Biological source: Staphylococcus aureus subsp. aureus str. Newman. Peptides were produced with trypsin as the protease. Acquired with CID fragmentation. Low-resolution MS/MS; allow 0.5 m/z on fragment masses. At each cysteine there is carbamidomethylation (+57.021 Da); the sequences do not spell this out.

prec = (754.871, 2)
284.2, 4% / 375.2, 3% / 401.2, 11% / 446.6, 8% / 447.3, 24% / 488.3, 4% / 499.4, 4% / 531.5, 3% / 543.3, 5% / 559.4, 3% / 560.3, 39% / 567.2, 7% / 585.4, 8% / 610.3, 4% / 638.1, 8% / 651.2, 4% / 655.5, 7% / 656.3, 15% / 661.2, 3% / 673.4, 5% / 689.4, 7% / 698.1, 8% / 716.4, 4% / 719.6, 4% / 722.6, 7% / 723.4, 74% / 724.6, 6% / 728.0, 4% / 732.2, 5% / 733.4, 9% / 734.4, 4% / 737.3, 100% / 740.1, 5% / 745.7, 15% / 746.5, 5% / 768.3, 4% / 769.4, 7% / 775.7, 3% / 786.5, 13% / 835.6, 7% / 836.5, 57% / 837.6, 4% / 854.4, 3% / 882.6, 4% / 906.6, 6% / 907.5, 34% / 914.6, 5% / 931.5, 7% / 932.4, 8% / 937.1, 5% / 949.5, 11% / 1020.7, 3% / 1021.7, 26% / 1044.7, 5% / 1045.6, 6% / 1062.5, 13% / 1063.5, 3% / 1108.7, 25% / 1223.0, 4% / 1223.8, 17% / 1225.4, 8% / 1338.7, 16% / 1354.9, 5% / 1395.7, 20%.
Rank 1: IGDDSNALYLYEK[Label:13C(6)15N(2)] (99%)
Calculated mass: 1507.7286 Da
Bonds covered: 11 of 12
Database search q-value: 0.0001
Precursor neutral mass: 1507.727 Da
Interpreted peaks:
mz,ion
284.2,y2
401.2,b4
447.3,y3
488.3,b5
543.3,y4-17
560.3,y4
585.4,b6-17
656.3,b7-17
673.4,b7
723.4,y5
745.7,p-18^2
769.4,b8-17
786.5,b8
836.5,y6
837.6,y6 isotope
907.5,y7
931.5,b9-18
932.4,b9-17
949.5,b9
1021.7,y8
1045.6,b10-17
1062.5,b10
1063.5,b10 isotope
1108.7,y9
1223.8,y10
1338.7,y11
1395.7,y12